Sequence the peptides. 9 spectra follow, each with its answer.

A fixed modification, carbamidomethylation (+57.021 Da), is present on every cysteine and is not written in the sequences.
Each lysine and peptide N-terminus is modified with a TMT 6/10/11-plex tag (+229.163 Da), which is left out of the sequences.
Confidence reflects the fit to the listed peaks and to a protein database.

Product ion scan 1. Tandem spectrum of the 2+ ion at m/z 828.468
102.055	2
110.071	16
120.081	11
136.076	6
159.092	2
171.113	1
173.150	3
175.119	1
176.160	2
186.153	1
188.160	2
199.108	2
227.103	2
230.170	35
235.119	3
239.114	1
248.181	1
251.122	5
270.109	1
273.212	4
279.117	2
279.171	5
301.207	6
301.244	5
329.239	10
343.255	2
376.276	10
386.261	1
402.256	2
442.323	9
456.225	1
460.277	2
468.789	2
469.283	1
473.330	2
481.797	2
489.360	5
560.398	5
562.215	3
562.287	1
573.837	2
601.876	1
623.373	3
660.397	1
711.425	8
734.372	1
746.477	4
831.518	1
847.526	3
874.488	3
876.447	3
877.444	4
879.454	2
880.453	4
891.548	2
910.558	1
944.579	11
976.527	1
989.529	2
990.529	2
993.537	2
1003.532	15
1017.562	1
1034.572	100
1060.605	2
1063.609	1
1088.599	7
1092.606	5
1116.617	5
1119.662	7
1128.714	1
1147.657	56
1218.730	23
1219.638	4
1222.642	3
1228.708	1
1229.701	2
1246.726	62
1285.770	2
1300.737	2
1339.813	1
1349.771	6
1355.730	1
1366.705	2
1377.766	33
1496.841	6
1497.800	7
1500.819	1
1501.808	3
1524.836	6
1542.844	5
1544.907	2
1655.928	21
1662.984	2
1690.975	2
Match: ATCKDLVMFI
Conf.: 0.99
Not ruled out: none close
Mods: only the fixed ones
Intensity explained: 62%
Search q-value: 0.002
Observed mass: 1654.921 Da
Peak assignments: 1034.572 -> b5, 1246.726 -> b7, 1147.657 -> b6, 230.170 -> intact tag, 1377.766 -> b8, 1218.730 -> a7, 1655.928 -> precursor, 120.081 -> imm. F, 1119.662 -> a6, 1349.771 -> a8, 1524.836 -> b9, 301.207 -> b1, 1496.841 -> a9, 251.122 -> MF-CO internal, 279.171 -> y2, 273.212 -> a1, 279.117 -> MF internal, 1229.701 -> b7-NH3, 402.256 -> b2, 562.287 -> b3, 1355.730 -> y9, 734.372 -> TCKD internal, 1228.708 -> b7-H2O

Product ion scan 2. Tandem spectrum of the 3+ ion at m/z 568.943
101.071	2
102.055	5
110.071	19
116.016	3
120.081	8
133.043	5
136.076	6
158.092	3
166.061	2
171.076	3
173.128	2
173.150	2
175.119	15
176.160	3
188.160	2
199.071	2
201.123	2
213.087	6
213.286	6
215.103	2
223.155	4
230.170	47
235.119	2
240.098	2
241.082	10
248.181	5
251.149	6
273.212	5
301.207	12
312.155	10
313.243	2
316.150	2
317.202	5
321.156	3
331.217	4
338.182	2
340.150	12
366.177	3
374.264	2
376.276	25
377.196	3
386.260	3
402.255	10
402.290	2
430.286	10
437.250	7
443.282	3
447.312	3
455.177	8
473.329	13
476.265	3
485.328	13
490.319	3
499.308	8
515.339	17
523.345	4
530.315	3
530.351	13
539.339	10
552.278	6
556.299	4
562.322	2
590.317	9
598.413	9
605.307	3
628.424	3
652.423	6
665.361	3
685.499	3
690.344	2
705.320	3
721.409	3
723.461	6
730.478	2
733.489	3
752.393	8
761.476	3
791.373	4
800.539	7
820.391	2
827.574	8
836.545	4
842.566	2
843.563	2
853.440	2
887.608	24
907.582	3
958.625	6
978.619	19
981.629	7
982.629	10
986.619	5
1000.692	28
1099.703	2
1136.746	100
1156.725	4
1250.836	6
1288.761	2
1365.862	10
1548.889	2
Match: SLCM[Oxidation]DTSLDVYR
Conf.: 0.90
Not ruled out: none close
Mods: oxidation on M4
Intensity explained: 19%
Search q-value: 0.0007
Observed mass: 1703.807 Da
Peak assignments: 230.170 -> intact tag, 175.119 -> y1, 430.286 -> b2, 590.317 -> b3, 752.393 -> y6, 437.250 -> y3, 552.278 -> y4, 136.076 -> imm. Y, 133.043 -> imm. C(cam), 317.202 -> b1, 665.361 -> y5, 321.156 -> y2-NH3, 158.092 -> y1-NH3, 338.182 -> y2, 402.290 -> a2, 562.322 -> a3, 853.440 -> y7

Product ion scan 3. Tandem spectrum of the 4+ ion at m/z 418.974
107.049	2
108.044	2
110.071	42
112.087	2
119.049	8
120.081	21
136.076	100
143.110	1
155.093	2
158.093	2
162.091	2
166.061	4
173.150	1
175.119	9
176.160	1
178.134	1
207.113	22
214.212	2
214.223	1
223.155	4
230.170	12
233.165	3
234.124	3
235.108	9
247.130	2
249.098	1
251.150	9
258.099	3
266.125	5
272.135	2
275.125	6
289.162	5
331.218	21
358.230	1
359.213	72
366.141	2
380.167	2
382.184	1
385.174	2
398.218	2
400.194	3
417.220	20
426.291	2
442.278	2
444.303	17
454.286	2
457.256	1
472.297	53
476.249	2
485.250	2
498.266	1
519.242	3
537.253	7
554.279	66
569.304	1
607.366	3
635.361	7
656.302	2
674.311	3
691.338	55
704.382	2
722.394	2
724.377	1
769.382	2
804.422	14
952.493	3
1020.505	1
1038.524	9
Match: ELYSFLHHQNR
Conf.: 0.99
Not ruled out: none close
Mods: only the fixed ones
Intensity explained: 91%
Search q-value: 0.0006
Observed mass: 1671.867 Da
Peak assignments: 136.076 -> imm. Y, 359.213 -> b1, 554.279 -> y4, 691.338 -> y5, 472.297 -> b2, 110.071 -> imm. H, 207.113 -> SF-CO internal, 120.081 -> imm. F, 331.218 -> a1, 417.220 -> y3, 444.303 -> a2, 804.422 -> y6, 230.170 -> intact tag, 1038.524 -> y8, 235.108 -> SF internal, 175.119 -> y1, 251.150 -> LH internal, 635.361 -> b3, 537.253 -> y4-NH3, 275.125 -> HH internal, 289.162 -> y2, 266.125 -> HQ internal, 223.155 -> LH-CO internal, 674.311 -> y5-NH3, 400.194 -> y3-NH3, 607.366 -> a3, 722.394 -> b4, 272.135 -> y2-NH3, 476.249 -> y7^2+, 485.250 -> SFLH internal, 398.218 -> FLH internal, 704.382 -> b4-H2O, 247.130 -> HH-CO internal, 158.093 -> y1-NH3, 112.087 -> imm. R-NH3, 380.167 -> HQN internal, 454.286 -> b2-H2O, 1020.505 -> y8-H2O

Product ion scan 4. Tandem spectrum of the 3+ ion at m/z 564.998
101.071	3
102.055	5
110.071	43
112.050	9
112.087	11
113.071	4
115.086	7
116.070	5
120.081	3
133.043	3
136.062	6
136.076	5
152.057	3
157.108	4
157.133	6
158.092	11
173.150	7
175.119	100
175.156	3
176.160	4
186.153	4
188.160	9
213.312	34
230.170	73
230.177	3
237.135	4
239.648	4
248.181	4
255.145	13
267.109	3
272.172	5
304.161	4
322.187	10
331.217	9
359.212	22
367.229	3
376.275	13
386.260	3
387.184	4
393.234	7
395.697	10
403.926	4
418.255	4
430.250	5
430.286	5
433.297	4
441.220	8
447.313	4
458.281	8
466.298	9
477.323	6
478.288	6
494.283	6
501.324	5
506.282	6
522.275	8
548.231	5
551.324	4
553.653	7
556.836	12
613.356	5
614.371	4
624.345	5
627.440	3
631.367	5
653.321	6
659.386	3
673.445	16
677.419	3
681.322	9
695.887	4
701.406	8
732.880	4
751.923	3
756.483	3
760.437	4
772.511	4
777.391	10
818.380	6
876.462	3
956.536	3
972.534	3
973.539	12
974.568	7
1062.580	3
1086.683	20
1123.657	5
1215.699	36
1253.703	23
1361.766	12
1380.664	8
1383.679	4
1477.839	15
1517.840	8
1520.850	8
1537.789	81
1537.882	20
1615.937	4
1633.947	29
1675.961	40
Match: EAALKEDFRR
Conf.: 0.98
Not ruled out: none close
Mods: only the fixed ones
Intensity explained: 28%
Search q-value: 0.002
Observed mass: 1691.972 Da
Peak assignments: 175.119 -> y1, 230.170 -> intact tag, 1215.699 -> b7, 359.212 -> b1, 112.087 -> imm. R-NH3, 158.092 -> y1-NH3, 331.217 -> y2, 478.288 -> y3, 430.250 -> b2, 102.055 -> imm. E, 157.108 -> y1-H2O, 239.648 -> y3^2+, 614.371 -> b4, 120.081 -> imm. F, 1062.580 -> y6-NH3

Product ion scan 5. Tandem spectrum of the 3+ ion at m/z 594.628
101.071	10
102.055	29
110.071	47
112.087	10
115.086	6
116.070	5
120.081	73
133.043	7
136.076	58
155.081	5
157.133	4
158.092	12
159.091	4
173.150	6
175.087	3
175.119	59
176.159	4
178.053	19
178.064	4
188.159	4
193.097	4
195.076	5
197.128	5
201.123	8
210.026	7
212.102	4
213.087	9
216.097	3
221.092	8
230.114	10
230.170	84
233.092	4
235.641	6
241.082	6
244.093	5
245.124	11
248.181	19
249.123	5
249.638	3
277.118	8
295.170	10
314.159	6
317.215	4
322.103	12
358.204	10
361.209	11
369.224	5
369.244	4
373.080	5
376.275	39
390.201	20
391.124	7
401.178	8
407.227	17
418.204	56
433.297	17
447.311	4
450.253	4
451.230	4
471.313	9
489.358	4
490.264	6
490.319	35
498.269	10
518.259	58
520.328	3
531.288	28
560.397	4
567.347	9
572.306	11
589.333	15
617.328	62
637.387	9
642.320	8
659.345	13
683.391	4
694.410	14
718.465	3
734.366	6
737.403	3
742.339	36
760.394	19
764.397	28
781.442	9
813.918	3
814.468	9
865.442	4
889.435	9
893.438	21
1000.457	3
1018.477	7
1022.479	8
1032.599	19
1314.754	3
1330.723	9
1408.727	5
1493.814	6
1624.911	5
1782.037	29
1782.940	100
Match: CQVFEETQIGGER
Conf.: 0.99
Not ruled out: none close
Mods: only the fixed ones
Intensity explained: 45%
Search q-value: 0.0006
Observed mass: 1780.862 Da
Peak assignments: 230.170 -> intact tag, 120.081 -> imm. F, 617.328 -> b3, 175.119 -> y1, 518.259 -> b2, 418.204 -> y4, 102.055 -> imm. E, 531.288 -> y5, 764.397 -> b4, 893.438 -> b5, 390.201 -> b1, 760.394 -> y7, 589.333 -> a3, 659.345 -> y6, 158.092 -> y1-NH3, 101.071 -> imm. Q, 112.087 -> imm. R-NH3, 889.435 -> y8, 642.320 -> y6-NH3, 1022.479 -> b6, 401.178 -> y4-NH3, 133.043 -> imm. C(cam), 1018.477 -> y9, 490.264 -> a2, 244.093 -> GGE internal, 865.442 -> a5

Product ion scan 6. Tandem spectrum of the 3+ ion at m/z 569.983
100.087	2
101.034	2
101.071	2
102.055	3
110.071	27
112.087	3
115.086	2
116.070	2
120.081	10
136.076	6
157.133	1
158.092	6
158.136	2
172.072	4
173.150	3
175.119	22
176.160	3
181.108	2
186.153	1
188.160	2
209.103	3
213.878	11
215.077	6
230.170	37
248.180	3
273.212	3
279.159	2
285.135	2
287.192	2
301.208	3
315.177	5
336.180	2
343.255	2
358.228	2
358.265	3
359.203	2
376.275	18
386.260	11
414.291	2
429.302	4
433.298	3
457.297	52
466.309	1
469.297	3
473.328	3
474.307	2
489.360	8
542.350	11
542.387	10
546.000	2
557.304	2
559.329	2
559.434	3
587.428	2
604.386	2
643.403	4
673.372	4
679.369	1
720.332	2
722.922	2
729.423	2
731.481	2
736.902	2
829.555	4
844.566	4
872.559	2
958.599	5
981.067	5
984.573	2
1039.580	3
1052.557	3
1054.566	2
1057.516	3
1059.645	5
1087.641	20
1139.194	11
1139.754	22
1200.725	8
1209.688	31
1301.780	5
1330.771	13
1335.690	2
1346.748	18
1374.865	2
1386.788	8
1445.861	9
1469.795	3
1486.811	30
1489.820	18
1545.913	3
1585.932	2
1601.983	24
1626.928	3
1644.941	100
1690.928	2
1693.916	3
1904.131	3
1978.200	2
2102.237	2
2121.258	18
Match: KLEEELEGM[Oxidation]R
Conf.: 0.90
Not ruled out: none close
Mods: oxidation on M9
Intensity explained: 18%
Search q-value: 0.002
Observed mass: 1706.927 Da
Peak assignments: 230.170 -> intact tag, 175.119 -> y1, 1087.641 -> b5, 1386.788 -> b8, 1200.725 -> b6, 158.092 -> y1-NH3, 958.599 -> b4, 1059.645 -> a5, 315.177 -> y3-CH4SO, 829.555 -> b3, 112.087 -> imm. R-NH3, 102.055 -> imm. E, 1057.516 -> y9-CH4SO, 559.434 -> a1, 587.428 -> b1, 557.304 -> y5-CH4SO

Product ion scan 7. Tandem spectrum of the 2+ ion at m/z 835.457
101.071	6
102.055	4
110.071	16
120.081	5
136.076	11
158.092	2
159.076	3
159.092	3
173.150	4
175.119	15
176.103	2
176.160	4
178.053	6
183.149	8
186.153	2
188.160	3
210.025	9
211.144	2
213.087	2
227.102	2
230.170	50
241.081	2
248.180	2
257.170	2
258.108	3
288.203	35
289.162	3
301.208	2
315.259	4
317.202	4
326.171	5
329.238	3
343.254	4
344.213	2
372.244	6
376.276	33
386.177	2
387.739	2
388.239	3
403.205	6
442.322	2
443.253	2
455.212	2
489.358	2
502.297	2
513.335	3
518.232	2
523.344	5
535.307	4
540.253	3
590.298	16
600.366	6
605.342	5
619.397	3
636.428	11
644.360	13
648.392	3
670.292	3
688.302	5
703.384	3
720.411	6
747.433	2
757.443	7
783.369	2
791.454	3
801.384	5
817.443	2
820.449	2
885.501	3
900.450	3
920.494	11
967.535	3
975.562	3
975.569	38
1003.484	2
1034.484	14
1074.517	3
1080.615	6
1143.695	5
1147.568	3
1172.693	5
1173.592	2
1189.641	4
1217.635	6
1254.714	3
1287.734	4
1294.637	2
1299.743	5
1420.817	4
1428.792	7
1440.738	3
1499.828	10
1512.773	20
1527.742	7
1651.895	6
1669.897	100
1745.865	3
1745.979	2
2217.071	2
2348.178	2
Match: SASDLSEDLFK
Conf.: 0.99
Not ruled out: none close
Mods: only the fixed ones
Intensity explained: 38%
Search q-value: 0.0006
Observed mass: 1668.899 Da
Peak assignments: 1669.897 -> precursor, 230.170 -> intact tag, 376.276 -> y1, 590.298 -> b4, 1034.484 -> b8, 636.428 -> y3, 1080.615 -> y7, 523.344 -> y2, 120.081 -> imm. F, 102.055 -> imm. E, 317.202 -> b1, 619.397 -> y3-NH3, 703.384 -> b5, 967.535 -> y6, 1147.568 -> b9, 388.239 -> b2, 1294.637 -> b10

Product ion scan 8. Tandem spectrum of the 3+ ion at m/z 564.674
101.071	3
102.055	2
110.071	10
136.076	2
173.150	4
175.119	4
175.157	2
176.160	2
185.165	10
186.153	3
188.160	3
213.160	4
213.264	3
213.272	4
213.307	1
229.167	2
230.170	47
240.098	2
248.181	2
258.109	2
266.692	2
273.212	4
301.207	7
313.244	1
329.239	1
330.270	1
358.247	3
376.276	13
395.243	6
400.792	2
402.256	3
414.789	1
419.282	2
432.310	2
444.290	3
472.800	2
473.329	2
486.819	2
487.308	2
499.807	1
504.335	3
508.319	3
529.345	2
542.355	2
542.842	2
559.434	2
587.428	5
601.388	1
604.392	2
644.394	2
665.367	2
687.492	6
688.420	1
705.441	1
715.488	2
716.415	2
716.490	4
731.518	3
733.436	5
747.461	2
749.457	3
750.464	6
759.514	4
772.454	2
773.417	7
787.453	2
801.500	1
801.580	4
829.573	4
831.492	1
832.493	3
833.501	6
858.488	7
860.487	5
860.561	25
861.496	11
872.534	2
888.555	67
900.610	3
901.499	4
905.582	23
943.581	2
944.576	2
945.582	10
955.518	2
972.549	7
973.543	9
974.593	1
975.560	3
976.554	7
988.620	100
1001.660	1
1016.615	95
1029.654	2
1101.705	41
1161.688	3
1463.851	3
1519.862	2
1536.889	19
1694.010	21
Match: KQLAECQK
Conf.: 0.90
Not ruled out: none close
Mods: only the fixed ones
Intensity explained: 12%
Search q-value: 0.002
Observed mass: 1691.000 Da
Peak assignments: 230.170 -> intact tag, 376.276 -> y1, 687.492 -> a2, 587.428 -> b1, 358.247 -> b2^2+, 101.071 -> imm. Q, 504.335 -> y2, 559.434 -> a1, 715.488 -> b2, 487.308 -> y2-NH3, 102.055 -> imm. E, 414.789 -> b3^2+

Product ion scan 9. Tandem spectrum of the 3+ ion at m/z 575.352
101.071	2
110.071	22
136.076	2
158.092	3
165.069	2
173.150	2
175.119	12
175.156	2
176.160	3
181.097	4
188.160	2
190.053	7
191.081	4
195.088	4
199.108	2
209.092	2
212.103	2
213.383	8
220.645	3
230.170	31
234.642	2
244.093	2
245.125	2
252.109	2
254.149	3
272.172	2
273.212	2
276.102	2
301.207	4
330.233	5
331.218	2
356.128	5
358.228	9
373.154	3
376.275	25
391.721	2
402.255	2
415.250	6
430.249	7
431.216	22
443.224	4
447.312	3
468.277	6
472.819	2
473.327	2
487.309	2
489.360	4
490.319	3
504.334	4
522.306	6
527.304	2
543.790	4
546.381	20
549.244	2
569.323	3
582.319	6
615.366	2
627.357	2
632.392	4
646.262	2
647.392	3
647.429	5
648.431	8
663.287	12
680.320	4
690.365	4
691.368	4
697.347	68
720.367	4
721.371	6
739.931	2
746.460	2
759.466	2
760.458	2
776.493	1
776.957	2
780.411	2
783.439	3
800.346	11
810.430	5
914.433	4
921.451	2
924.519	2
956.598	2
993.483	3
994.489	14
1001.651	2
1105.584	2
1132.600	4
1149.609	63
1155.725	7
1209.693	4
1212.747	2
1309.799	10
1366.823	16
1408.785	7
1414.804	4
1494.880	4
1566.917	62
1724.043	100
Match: QGPGPGGPKGGK
Conf.: 0.90
Not ruled out: none close
Mods: only the fixed ones
Intensity explained: 29%
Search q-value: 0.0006
Observed mass: 1723.034 Da
Peak assignments: 1724.043 -> precursor, 230.170 -> intact tag, 376.275 -> y1, 1366.823 -> y11, 1309.799 -> y10, 358.228 -> b1, 1155.725 -> y8, 415.250 -> b2, 330.233 -> a1, 490.319 -> y3, 569.323 -> b4, 1001.651 -> y6, 101.071 -> imm. Q, 1212.747 -> y9, 472.819 -> y5^2+

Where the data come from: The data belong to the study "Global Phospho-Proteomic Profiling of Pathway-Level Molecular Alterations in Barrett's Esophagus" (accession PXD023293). The sample was prepared from Homo sapiens. The protease used was trypsin. Instrument: Q Exactive HF-X. Fragment peaks have been charge-reduced to 1+ wherever their charge could be determined.